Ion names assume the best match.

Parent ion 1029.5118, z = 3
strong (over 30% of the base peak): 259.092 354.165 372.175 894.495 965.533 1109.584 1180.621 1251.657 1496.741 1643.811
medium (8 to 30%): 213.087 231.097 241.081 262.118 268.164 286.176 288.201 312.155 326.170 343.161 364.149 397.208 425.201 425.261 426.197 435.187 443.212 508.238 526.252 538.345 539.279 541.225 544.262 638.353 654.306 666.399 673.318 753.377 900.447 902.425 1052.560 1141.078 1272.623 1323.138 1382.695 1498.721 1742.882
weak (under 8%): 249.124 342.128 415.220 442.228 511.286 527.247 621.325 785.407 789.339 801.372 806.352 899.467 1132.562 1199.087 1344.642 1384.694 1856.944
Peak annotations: y2+ 288.201, y3+ 425.261, y4+ 538.345, y5+ 666.399, y7+ 894.495, y8+ 965.533, y9+ 1052.560, y10+ 1109.584, y11+ 1180.621, y12+ 1251.657, y13+ 1382.695, y14+ 1496.741, y15+ 1643.811, y16+ 1742.882, y21++ 1141.078, b2+ 259.092, b3+ 372.175, b4+ 443.212, b5+ 544.262, b7+ 806.352, y21-NH3++ 1132.562, b2-H2O+ 241.081, b3-H2O+ 354.165, b4-H2O+ 425.201, b5-H2O+ 526.252, b6-H2O+ 673.318, a2+ 231.097, a4+ 415.220, int. DP 213.087, int. TF 249.124, int. FN 262.118, int. LAT-H2O 268.164, int. LAT 286.176, int. DPV 312.155, int. DNI 343.161, int. TFD 364.149, int. PVDN 426.197, int. ATFD 435.187, int. VDNI 442.228, int. PVDNI 539.279, int. PVDNIV 638.353
Interpretation: EELATFDPVDNIVFNMAAGSAPMQLHLR
Assignment confidence: confident
Formula: C136H212N36O42S2
Precursor mass error: +4.4 ppm
Bond coverage: 19 of 27
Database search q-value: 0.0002
Protein match: Apolipoprotein M (APOM, O95445)
Residues: 58-85
Observed mass: 3085.514 Da

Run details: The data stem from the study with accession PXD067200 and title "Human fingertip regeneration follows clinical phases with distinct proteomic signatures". Biological source: Homo sapiens. The protease used was trypsin. Instrument: Q Exactive HF.